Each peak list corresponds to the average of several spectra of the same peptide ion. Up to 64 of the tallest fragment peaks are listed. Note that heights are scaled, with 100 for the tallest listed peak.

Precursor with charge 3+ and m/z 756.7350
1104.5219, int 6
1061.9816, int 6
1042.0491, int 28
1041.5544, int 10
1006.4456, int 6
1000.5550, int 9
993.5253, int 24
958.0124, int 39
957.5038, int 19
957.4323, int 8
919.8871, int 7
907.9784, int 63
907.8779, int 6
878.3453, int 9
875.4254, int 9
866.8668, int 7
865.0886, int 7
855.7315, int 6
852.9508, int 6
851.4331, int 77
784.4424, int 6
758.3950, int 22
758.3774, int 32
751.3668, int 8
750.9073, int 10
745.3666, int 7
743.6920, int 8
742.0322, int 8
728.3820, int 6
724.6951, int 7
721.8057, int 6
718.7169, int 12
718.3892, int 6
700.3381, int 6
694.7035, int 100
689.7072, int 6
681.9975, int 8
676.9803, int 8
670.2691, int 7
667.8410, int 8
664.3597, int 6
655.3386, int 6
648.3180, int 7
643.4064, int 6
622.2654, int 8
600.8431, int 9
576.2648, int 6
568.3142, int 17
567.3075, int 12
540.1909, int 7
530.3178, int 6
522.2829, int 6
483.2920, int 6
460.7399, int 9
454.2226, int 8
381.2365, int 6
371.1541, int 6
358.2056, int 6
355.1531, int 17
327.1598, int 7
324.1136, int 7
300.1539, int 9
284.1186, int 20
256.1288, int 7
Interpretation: DAPAVLGEETSAKPQMLIIER [0.90]
Formula: C98H166N26O33S
Calculated monoisotopic mass: 2267.1831 Da
Intensity explained: 54%
Bonds covered: 9 of 20
Stretches of unproven order: G7-E8, E9-M16, I18-R21
Assignments:
1104.5219, int 6 <?>
1061.9816, int 6 <?>
1042.0491, int 28 <?>
1041.5544, int 10 <y19^2+>
1006.4456, int 6 <?>
1000.5550, int 9 <?>
993.5253, int 24 <?>
958.0124, int 39 <y17^2+ iso1>
957.5038, int 19 <y17^2+>
957.4323, int 8 <?>
919.8871, int 7 <?>
907.9784, int 63 <y16^2+>
907.8779, int 6 <?>
878.3453, int 9 <?>
875.4254, int 9 <?>
866.8668, int 7 <?>
865.0886, int 7 <?>
855.7315, int 6 <?>
852.9508, int 6 <?>
851.4331, int 77 <y15^2+>
784.4424, int 6 <?>
758.3950, int 22 <y13^2+>
758.3774, int 32 <?>
751.3668, int 8 <?>
750.9073, int 10 <?>
745.3666, int 7 <?>
743.6920, int 8 <?>
742.0322, int 8 <?>
728.3820, int 6 <?>
724.6951, int 7 <?>
721.8057, int 6 <?>
718.7169, int 12 <y20^3+ iso1>
718.3892, int 6 <y20^3+>
700.3381, int 6 <?>
694.7035, int 100 <y19^3+>
689.7072, int 6 <?>
681.9975, int 8 <?>
676.9803, int 8 <?>
670.2691, int 7 <?>
667.8410, int 8 <?>
664.3597, int 6 <?>
655.3386, int 6 <?>
648.3180, int 7 <?>
643.4064, int 6 <y5>
622.2654, int 8 <?>
600.8431, int 9 <?>
576.2648, int 6 <?>
568.3142, int 17 <?>
567.3075, int 12 <b6>
540.1909, int 7 <?>
530.3178, int 6 <y4>
522.2829, int 6 <?>
483.2920, int 6 <?>
460.7399, int 9 <?>
454.2226, int 8 <b5>
381.2365, int 6 <?>
371.1541, int 6 <?>
358.2056, int 6 <internal MLI>
355.1531, int 17 <b4>
327.1598, int 7 <a4>
324.1136, int 7 <?>
300.1539, int 9 <internal LGE>
284.1186, int 20 <b3>
256.1288, int 7 <a3>

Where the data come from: The sample was obtained from Zea mays. Fragmentation | CID.